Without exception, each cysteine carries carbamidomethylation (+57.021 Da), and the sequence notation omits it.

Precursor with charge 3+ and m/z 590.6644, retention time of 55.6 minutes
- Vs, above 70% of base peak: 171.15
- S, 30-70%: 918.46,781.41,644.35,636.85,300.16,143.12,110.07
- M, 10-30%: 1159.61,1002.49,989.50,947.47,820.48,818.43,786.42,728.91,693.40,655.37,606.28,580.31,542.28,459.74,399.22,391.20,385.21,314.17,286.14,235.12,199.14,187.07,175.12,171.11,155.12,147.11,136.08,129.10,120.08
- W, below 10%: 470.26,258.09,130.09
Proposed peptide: VVDAILGLAHHGNGQLR - 0.99
Chemical formula: C77H128N26O22 | Calculated mass: 1768.9696 Da | Precursor error: +1.0 ppm | From protein: Probable cysteine--tRNA ligase, mitochondrial (CARS2, Q9HA77) | Residues: 419-435 | Taxon: Homo sapiens
Annotated peaks: 110.07 H immonium | 143.12 internal LG-CO | 171.11 internal LG | 171.15 a(2) | 175.12 y(1) | 187.07 internal DA | 199.14 b(2) | 286.14 internal VDA | 300.16 internal DAI | 314.17 b(3) | 385.21 b(4) | 391.20 y(7)++ | 399.22 internal VDAI | 459.74 y(8)++ | 580.31 y(11)++ | 636.85 y(12)++ | 644.35 y(6) | 693.40 y(13)++ | 728.91 y(14)++ | 781.41 y(7) | 786.42 y(15)++ | 918.46 y(8) | 989.50 y(9) | 1159.61 y(11)

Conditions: Sample from Homo sapiens. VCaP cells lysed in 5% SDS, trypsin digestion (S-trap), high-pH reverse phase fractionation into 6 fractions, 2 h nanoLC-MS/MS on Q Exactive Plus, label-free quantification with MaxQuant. Sample details: strain: VCaP; material: prostate cancer cell line. Protease used: trypsin. For these measurements the instrument was Q Exactive Plus and fragmentation was done by HCD.